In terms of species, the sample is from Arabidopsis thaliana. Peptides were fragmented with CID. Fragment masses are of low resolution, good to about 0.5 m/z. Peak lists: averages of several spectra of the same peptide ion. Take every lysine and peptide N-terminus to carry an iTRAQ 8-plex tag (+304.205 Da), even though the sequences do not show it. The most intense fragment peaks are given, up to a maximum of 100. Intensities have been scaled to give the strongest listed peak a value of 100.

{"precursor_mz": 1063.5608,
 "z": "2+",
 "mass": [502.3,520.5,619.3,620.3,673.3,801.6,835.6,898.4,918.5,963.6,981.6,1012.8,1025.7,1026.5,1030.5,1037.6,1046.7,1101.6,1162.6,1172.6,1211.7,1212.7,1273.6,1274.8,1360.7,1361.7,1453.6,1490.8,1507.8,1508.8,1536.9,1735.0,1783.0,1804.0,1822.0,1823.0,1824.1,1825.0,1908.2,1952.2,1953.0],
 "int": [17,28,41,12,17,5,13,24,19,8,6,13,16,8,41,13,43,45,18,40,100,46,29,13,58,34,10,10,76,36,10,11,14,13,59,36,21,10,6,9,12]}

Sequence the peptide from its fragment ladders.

Precursor: m/z 1063.5608; charge: 2+; neutral mass: 2125.107 Da.

y ladder, starting at 19.018 for water plus a proton, read from the C-terminus:
y(n) 673.3: +654.3 = a gap that this step does not resolve
y(n) 801.6: +128.3 = Q
y(n) 1030.5: +228.9 = possibly D + N, or Q + T
y(n) 1101.6: +71.1 = A
y(n) 1172.6: +71.0 = A
y(n) 1273.6: +101.0 = T
y(n) 1360.7: +87.1 = S
y(n) 1507.8: +147.1 = F
y(n) 1735.0: +227.2 = possibly A + R, or L/I + N, or Q + V
End of the y ladder to MH+: 391.1 = S with the terminal +304.21

Stepping through the b ions from the N-terminus, beginning from a proton (1.007):
b2 520.5: +519.5 = possibly N + T, or Q + S, after taking off the terminal +304.21
b3 619.3: +98.8 = V
b(n) 1025.7: +406.4 = a gap that this step does not resolve
b(n) 1211.7: +186.0 = possibly W, or A + D, or E + G, or S + V
b(n) 1453.6: +241.9 = possibly E + L/I, or N + Q
b(n) 1952.2: +498.6 = a gap that this step does not resolve
MH+ less water exceeds the last b ion by 155.9, corresponding to R

Between the cleavages of b 520.5 and y 1735.0, by the precursor mass: 128.4 = Q
Between the cleavages of b 1211.7 and y 1030.5, by the precursor mass: 115.1 = D
Between the cleavages of b 1211.7 and y 801.6, by the precursor mass: 113.8 = N

Result: SQVFSTAADNQ{498.6}R, incomplete where a mass is shown.

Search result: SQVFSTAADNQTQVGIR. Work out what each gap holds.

498.6 = TQVGI (calculated 498.280)
The peptide's calculated mass is 2125.107 Da.

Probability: 99%
What each peak is: 502.3 [b(2)-H2O], 520.5 [b(2)], 619.3 [b(3)], 620.3 [b(3)+i], 673.3 [y(6)], 801.6 [y(7)], 835.6 [b(5)-H2O], 898.4 [y(8)-NH3], 1025.7 [b(7)], 1026.5 [b(7)+i], 1030.5 [y(9)], 1101.6 [y(10)], 1172.6 [y(11)], 1211.7 [b(9)], 1212.7 [b(9)+i], 1273.6 [y(12)], 1274.8 [y(12)+i], 1360.7 [y(13)], 1361.7 [y(13)+i], 1453.6 [b(11)], 1490.8 [y(14)-NH3], 1507.8 [y(14)], 1508.8 [y(14)+i], 1536.9 [b(12)-H2O], 1735.0 [y(16)], 1952.2 [b(16)]